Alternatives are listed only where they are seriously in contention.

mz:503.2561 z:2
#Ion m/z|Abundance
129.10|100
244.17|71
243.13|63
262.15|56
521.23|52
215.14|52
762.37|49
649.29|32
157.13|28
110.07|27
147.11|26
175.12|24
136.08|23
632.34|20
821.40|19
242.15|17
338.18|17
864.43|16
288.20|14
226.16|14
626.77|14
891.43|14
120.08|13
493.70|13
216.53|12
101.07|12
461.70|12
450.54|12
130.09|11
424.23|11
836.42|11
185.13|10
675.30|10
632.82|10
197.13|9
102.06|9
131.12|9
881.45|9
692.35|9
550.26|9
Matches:
#1 LEMEQSLR: 75%
#2 other: 25%
Ions assigned: 243.13 (b2), 215.14 (a2), 175.12 (y1), 632.34 (y5), 288.20 (y2), 101.07 (immonium Q), 102.06 (immonium E)

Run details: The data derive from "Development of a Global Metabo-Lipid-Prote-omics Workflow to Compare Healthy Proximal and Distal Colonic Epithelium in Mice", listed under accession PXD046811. Sample from Mus musculus. Conditions of this sample: genotype: wild type; health: healthy. Digestion: trypsin. Spectra from Q Exactive HF-X, fragmentation method HCD.